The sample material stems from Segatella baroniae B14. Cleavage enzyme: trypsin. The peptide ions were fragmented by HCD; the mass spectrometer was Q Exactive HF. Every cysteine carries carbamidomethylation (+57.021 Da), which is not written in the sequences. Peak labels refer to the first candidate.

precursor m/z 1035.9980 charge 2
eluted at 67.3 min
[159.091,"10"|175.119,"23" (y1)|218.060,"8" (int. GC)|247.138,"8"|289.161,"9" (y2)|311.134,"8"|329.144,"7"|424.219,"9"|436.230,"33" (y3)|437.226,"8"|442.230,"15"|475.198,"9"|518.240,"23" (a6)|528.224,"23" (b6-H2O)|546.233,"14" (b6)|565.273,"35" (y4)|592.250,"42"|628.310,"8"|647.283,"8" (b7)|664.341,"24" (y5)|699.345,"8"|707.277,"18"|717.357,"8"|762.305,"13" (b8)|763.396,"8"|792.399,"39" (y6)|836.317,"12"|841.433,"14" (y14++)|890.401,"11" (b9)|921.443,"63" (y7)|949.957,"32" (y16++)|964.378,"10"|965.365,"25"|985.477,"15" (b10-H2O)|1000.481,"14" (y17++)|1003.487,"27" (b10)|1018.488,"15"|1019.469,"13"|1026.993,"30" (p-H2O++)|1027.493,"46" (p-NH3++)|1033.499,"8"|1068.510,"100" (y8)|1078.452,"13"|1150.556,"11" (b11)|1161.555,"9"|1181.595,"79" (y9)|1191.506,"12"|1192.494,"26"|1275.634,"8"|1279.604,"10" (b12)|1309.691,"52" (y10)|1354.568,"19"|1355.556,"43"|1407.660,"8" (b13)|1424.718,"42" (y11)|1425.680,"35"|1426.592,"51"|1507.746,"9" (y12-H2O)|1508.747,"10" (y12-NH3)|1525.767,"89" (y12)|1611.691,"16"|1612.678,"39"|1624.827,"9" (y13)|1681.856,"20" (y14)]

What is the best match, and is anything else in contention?
ATGCGVTDKLFEQVEFNR, high, 99%
Probably co-isolated: TGTSLWAYNIEENGNMDR/2 at m/z 1035.96, with y5 592.250, b7 717.357, y8 964.378, y10 1191.506, y11 1354.568, y13 1611.691